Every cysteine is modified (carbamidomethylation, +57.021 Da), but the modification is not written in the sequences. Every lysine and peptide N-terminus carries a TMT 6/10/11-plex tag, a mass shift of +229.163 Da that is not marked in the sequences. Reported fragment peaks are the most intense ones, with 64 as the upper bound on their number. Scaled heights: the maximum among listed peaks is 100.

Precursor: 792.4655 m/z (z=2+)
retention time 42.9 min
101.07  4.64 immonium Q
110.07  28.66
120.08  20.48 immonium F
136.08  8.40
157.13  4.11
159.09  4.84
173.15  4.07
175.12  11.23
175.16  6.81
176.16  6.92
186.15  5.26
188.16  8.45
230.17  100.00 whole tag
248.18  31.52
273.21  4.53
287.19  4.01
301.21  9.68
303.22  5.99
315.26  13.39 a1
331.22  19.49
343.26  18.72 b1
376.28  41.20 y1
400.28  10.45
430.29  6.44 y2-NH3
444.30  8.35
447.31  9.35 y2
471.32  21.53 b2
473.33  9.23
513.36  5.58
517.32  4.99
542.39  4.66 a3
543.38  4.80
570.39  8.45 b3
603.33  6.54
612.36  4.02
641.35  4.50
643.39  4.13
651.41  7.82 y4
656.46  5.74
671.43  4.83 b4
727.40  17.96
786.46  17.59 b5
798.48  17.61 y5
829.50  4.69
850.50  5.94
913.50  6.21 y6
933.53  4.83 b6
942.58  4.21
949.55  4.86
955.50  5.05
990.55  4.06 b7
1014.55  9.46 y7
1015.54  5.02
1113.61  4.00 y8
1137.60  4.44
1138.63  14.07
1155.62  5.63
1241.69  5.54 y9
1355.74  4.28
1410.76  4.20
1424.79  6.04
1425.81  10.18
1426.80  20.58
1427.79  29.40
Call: IQVTDFGFAK
Match confidence: 50%
Other contenders: LQVTDFGFAK (confidence 50%)
Mass alone cannot separate the I and L versions.

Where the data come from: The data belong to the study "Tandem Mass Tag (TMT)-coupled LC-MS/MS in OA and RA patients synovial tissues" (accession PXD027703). Material from Homo sapiens was analysed. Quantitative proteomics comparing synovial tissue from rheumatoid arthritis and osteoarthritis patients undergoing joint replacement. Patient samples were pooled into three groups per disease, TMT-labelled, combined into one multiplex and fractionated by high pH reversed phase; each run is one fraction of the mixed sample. Sample details: run type: fraction series; material: synovial tissue; mixed groups: rheumatoid arthritis pools and osteoarthritis pools; extract: high pH reversed-phase peptide fraction. The peptides result from digestion with trypsin. The peptide ions were fragmented by HCD; the mass spectrometer was Q Exactive.